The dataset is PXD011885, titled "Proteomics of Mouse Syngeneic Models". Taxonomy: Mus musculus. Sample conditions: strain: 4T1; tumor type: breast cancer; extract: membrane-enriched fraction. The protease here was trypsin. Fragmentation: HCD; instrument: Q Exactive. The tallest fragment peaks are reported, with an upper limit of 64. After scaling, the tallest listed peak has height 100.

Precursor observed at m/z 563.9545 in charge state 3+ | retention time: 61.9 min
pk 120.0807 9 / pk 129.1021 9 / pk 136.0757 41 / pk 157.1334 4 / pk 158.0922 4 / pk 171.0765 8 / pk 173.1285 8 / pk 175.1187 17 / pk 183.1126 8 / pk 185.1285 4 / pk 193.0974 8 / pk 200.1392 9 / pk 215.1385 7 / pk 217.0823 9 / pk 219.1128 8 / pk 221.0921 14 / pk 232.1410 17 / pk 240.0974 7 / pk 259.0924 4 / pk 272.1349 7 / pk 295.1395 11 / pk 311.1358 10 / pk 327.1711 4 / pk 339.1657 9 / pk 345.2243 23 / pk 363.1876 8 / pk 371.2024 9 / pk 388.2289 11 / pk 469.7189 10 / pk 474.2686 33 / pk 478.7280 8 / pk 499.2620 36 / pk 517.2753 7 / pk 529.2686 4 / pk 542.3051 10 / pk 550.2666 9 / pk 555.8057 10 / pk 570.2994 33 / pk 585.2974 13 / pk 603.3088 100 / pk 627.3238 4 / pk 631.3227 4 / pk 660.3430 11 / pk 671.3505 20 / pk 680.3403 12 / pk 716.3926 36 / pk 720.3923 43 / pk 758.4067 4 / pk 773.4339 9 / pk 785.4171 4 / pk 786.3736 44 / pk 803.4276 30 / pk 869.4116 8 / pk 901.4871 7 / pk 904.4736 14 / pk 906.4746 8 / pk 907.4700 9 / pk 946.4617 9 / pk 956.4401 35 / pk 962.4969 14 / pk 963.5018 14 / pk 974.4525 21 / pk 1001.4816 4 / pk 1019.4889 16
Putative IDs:
  RDVQATDTSIEELGR, very high
Calculated monoisotopic mass: 1688.8329 Da | Explained intensity: 59% | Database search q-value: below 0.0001
Labelled peaks: y1-NH3 = 158.0922, y1 = 175.1187, internal TD = 217.0823, y2 = 232.1410, internal EE = 259.0924, b2 = 272.1349, b6-H2O++ = 327.1711, y3 = 345.2243, b3 = 371.2024, y4 = 474.2686, b9-H2O++ = 478.7280, b4 = 499.2620, a5 = 542.3051, b5 = 570.2994, y5-H2O = 585.2974, y5 = 603.3088, b6 = 671.3505, y6 = 716.3926, y7-H2O = 785.4171, b7 = 786.3736, y7 = 803.4276, b8-H2O = 869.4116, y8 = 904.4736, a9 = 946.4617, b9-H2O = 956.4401, b9 = 974.4525, y9-H2O = 1001.4816